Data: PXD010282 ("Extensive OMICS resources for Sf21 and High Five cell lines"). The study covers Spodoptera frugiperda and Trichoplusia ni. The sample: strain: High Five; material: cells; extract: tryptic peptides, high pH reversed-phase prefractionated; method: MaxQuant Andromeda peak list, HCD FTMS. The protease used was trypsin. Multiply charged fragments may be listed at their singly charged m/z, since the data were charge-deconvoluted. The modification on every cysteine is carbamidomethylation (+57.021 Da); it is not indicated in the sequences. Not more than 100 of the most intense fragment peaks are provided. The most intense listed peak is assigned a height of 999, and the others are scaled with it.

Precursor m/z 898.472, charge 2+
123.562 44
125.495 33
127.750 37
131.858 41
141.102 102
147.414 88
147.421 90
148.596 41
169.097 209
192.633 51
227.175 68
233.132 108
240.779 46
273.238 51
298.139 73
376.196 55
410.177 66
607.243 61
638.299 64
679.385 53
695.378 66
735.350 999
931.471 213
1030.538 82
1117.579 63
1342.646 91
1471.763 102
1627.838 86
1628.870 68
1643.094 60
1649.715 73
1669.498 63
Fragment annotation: 638.299 = y5, 735.350 = y6, 931.471 = y8, 1030.538 = y9, 1117.579 = y10, 1627.838 = y16, 169.097 = b2, 679.385 = b8, 376.196 = b5-18, 141.102 = a2
Peptide call: APPAGTLASVPVPPCSFK (confidence 0.90)
Chemical formula: C82H130N20O23S; Theoretical neutral mass: 1794.9338 Da; Share of listed intensity explained: 58%; Cleavages seen: 6 of 17; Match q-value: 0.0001; Neutral mass: 1794.929 Da